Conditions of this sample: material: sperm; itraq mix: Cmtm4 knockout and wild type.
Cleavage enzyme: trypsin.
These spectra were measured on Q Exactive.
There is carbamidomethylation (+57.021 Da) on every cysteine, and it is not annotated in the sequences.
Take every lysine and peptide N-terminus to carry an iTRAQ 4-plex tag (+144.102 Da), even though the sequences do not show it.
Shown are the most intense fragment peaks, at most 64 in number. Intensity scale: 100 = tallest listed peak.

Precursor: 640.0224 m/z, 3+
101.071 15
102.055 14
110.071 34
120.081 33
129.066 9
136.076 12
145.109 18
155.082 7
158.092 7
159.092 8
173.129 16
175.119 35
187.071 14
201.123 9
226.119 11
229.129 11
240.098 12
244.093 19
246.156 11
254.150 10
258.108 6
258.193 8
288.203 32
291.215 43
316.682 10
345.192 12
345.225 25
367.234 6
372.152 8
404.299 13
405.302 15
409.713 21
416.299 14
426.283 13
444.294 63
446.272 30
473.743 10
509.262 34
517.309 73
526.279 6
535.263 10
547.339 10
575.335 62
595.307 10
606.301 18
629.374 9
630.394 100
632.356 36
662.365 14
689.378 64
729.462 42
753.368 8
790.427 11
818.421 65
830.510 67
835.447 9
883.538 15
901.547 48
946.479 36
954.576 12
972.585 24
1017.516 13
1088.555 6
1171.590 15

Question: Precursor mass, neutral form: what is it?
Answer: Result 1917.045 Da; calc: (m/z − 1.00728) × 3.

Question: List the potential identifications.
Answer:
#1 ISVMGGEQAATVLATVAR (confidence 0.99)

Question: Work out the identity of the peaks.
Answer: y_1 = 175.119, y_2 = 246.156, y_4 = 446.272, y_5 = 517.309, y_6 = 630.394, y_7 = 729.462, y_8 = 830.510, y_9 = 901.547, y_10 = 972.585, b_1 = 258.193, b_2 = 345.225, b_3 = 444.294, b_4 = 575.335, b_5 = 632.356, b_6 = 689.378, b_7 = 818.421, b_8 = 946.479, b_9 = 1017.516, b_10 = 1088.555, y_1-NH3 = 158.092, y_2-NH3 = 229.129, y_9-H2O = 883.538, y_10-H2O = 954.576, b_3-H2O = 426.283, b_11-H2O = 1171.590, a_3 = 416.299, a_4 = 547.339, a_7 = 790.427, internal TV-CO = 173.129, internal GE = 187.071, internal TV = 201.123, internal EQ-H2O = 240.098, internal GGE = 244.093, internal EQ = 258.108, internal GGEQ = 372.152, Q immonium = 101.071, E immonium = 102.055, cleaved tag = 145.109

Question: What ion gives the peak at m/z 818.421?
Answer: Peak at m/z 818.421, assigned b_7: the first 7 residues (ISVMGGE), charge 1+.

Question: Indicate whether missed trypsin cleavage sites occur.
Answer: None.

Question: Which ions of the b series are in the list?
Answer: b1, b2, b3, b4, b5, b6, b7, b8, b9 and b10.

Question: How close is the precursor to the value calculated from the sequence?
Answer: Calculated m/z: 640.0231; error: -1.1 ppm.